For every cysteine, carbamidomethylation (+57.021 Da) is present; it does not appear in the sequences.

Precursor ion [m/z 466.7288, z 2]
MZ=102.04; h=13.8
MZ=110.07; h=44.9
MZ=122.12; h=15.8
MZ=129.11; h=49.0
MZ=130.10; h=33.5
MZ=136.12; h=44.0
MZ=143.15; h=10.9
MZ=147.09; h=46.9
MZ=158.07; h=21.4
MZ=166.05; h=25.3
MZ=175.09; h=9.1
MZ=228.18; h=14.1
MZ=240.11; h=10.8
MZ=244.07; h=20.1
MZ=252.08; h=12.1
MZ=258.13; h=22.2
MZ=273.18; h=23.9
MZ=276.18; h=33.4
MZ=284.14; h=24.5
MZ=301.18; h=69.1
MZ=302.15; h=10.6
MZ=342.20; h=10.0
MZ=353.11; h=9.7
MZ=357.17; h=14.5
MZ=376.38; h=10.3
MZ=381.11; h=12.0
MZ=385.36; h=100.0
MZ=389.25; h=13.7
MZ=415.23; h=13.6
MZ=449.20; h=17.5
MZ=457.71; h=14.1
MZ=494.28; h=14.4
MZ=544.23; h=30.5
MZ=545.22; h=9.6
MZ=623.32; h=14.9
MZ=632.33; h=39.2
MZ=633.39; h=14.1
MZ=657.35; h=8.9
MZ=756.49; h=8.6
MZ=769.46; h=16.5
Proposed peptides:
  YHNEIEK, probability 0.99
PTMs: none; Calculated monoisotopic mass: 931.4399 Da; Precursor mass error: +3.3 ppm; Share of listed intensity explained: 59%; Cleavages seen: 6 of 6; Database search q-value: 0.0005; Species: Trypanosoma brucei; Order not shown by the fragments: none
Assigned peaks:
385.36 y6++
301.18 b2
129.11 y1-H2O
147.09 y1
110.07 immonium H
632.33 y5
276.18 y2
544.23 b4
273.18 a2
258.13 y2-H2O
769.46 y6
457.71 precursor-H2O++
633.39 y5 M+1
389.25 y3
415.23 b3
545.22 b4 M+1
657.35 b5

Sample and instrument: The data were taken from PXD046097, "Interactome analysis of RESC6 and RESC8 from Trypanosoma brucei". Species sampled: Trypanosoma brucei. Sample conditions: strain: procyclic form 29-13; material: mitochondrial extract; extract: streptavidin pulldown of biotinylated proteins; genotype: RESC6-TurboID, RESC14 RNAi. enzyme=trypsin. MS instrument: Orbitrap Fusion Lumos | fragmentation: HCD. Low-resolution MS/MS; allow 0.5 m/z on fragment masses.